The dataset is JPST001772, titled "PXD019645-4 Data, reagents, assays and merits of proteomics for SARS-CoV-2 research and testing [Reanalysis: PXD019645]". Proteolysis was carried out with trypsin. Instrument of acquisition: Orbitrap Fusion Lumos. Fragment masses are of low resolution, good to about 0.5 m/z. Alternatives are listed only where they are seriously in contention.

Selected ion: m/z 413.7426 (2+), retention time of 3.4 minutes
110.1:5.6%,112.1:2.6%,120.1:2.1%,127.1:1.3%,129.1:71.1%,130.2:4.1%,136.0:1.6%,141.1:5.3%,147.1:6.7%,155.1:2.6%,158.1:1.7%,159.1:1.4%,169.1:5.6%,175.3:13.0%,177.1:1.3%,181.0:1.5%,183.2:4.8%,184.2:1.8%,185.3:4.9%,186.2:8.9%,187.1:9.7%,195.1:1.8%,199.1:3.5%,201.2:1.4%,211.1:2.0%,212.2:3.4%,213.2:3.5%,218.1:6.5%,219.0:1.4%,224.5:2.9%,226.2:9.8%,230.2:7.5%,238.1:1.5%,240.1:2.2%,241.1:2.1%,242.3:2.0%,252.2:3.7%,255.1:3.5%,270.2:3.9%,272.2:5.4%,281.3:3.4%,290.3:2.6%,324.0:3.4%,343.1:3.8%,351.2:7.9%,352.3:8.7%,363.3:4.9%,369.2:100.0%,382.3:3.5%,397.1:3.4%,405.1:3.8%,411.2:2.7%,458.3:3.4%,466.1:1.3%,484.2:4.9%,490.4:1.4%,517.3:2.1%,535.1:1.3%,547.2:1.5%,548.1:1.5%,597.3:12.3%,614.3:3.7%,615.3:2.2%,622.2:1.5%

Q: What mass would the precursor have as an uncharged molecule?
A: 825.471 Da, i.e. (m/z − 1.00728) × 2.

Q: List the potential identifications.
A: {"TKLDPPR": "high"}

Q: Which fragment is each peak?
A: [(175.3, "y(1)"), (272.2, "y(2)"), (369.2, "y(3)"), (484.2, "y(4)"), (597.3, "y(5)"), (230.2, "b(2)"), (458.3, "b(4)"), (255.1, "y(2)-NH3"), (351.2, "y(3)-H2O"), (352.3, "y(3)-NH3"), (212.2, "b(2)-H2O"), (213.2, "b(2)-NH3")]

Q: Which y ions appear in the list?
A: y1, y2, y3, y4 and y5.

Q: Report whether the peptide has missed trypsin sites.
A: 1 in total, after K2.